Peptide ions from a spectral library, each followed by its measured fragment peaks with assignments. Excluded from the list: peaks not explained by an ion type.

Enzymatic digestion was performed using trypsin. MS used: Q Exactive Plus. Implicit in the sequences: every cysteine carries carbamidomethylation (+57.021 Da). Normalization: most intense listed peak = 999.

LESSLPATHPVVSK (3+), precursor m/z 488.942
935.530 = 840 = y9; 917.518 = 47 = y9-18
838.479 = 147 = y8; 767.441 = 137 = y7
666.391 = 122 = y6; 648.383 = 103 = y6-18
603.327 = 153 = y12-17(2+); 529.334 = 612 = y5
468.270 = 375 = y9(2+); 459.265 = 41 = y9-18(2+)
419.745 = 75 = y8(2+); 407.201 = 172 = int(PATH)
333.213 = 101 = y3; 304.113 = 38 = int(ESS)
296.196 = 48 = int(PVV); 286.103 = 177 = int(ESS-18)
270.147 = 233 = int(PAT); 252.135 = 35 = int(PAT-18)
243.134 = 398 = b2; 234.144 = 226 = y2
215.139 = 999 = a2; 201.123 = 114 = int(SL)
197.128 = 153 = int(PV); 175.071 = 114 = int(SS)
173.128 = 177 = int(SL-28); 169.097 = 132 = int(PA)
157.061 = 43 = int(SS-18); 147.112 = 194 = y1
141.102 = 97 = int(PA-28); 130.087 = 153 = y1-17
129.102 = 314 = y1-18; 110.072 = 309 = immonium H
102.055 = 223 = immonium E
Conf.: confident

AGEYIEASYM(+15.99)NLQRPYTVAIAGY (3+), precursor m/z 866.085
1642.753 = 278 = b14; 1578.759 = 50 = b14-64
1358.594 = 72 = b12; 1245.517 = 47 = b11
1002.460 = 34 = b17(2+); 993.453 = 68 = b17-18(2+)
734.335 = 120 = b7; 663.295 = 109 = b6
635.301 = 56 = a6; 534.254 = 139 = b5
532.276 = 34 = int(PYTVA); 506.262 = 165 = a5
463.221 = 49 = int(GEYI); 461.239 = 28 = int(PYTV)
421.171 = 292 = b4; 393.176 = 153 = a4
362.170 = 101 = int(PYT); 350.134 = 160 = int(GEY)
344.160 = 123 = int(PYT-18); 310.139 = 216 = y3
293.112 = 124 = int(EY); 277.154 = 54 = int(YI)
265.118 = 58 = int(YT); 261.123 = 57 = int(PY)
258.108 = 278 = b3; 249.159 = 100 = int(YI-28)
247.107 = 58 = int(YT-18); 242.149 = 65 = int(LQ)
239.102 = 703 = y2; 233.127 = 28 = int(PY-28)
187.071 = 58 = int(GE); 185.128 = 138 = int(AI)
182.081 = 999 = y1
Conf.: confident

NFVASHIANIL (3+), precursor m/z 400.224
954.470 = 45 = b9; 840.438 = 33 = b8
656.318 = 29 = b6; 361.187 = 36 = b3
262.118 = 88 = b2; 234.123 = 281 = a2
132.102 = 260 = y1; 120.081 = 217 = immonium F
110.072 = 34 = immonium H; 87.056 = 37 = a1
86.097 = 999 = immonium L/I
Conf.: confident